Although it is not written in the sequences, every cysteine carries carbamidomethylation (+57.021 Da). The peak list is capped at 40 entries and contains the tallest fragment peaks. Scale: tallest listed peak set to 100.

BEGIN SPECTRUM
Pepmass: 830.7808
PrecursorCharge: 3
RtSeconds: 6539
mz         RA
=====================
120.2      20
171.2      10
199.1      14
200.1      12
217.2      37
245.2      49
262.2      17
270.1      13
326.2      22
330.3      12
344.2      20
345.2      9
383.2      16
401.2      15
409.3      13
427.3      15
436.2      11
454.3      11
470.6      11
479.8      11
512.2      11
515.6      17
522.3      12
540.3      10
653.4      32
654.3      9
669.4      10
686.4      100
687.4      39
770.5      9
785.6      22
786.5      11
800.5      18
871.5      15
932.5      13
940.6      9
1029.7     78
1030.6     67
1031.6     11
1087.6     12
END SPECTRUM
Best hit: TPALAAQFASEFNIPFVPLDTLK (secure, 99%)
Modified residues: none; Elemental formula: C118H180N26O33; Calculated mass: 2489.3206 Da; Intensity explained: 56%; Cleavages seen: 13 of 22; Taxon: Mycolicibacterium smegmatis; Observed mass: 2489.321 Da; Residues the ladder does not order: T1-P2, A6-Q7, F12-I14, P18-K23
Assigned peaks: Imm-F (120.2), a2 (171.2), b2 (199.1), b3 (270.1), b4 (383.2), b5-H2O or b9^2 (436.2), b5 (454.3), b10^2 (479.8), b7 (653.4), b7 M+1 (654.3), y6-NH3 (669.4), y6 (686.4), y6 M+1 (687.4), y7 (785.6), y7 M+1 (786.5), b8 (800.5), b9 (871.5), y8 (932.5), b10-H2O (940.6), y9 (1029.7), b11 (1087.6)

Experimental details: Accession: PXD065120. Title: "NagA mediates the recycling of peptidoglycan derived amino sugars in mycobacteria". Taxon: Mycolicibacterium smegmatis. The protein sample was treated with trypsin for digestion. Analysis was carried out on Orbitrap Fusion. MS2 resolution: low (0.5 m/z tolerance).